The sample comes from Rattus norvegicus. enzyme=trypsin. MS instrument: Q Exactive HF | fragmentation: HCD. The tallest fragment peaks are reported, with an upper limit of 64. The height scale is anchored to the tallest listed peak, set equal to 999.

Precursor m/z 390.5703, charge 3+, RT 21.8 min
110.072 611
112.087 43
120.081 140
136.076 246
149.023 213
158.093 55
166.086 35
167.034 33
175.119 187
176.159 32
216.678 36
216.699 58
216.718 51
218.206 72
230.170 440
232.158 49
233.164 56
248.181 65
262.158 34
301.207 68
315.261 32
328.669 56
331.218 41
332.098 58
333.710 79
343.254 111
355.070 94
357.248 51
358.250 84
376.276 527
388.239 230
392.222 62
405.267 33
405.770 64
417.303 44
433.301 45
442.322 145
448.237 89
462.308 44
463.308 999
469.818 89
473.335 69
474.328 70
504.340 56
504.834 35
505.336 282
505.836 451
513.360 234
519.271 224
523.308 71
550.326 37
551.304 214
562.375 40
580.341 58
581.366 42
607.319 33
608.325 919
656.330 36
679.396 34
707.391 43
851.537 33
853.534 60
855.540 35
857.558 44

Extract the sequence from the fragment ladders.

Precursor record: m/z 390.5703 | charge 3+ | neutral mass 1168.689 Da.

y ladder (C-terminus first), start = water + proton (19.018):
y1 376.276: +357.258 = K(+229.16)
y2 463.308: +87.032 = S
y3 562.375: +99.067 = V
Remaining mass between the last y ion and MH+: 607.32 = a gap, not read here

b fragments, read from the N-terminus, starting with one proton (1.007):
b1 301.207: +300.200 = A with the terminal +229.16
b2 388.239: +87.032 = S
b3 551.304: +163.065 = Y
b4 608.325: +57.021 = G
b5 707.391: +99.066 = V
Last b ion to whole peptide (MH+, less water): 444.29 = possibly K(+229.16) + S (order not shown)

(+229.16)-ASYGVSK(+229.16) is the matched peptide, and its calculated mass is 1168.686 Da.

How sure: 99%
Explained peaks:
136.076	imm. Y
230.170	tag ion
232.158	y2 2+
301.207	b1
376.276	y1
388.239	b2
463.308	y2
523.308	a3
551.304	b3
562.375	y3
608.325	b4
679.396	a5
707.391	b5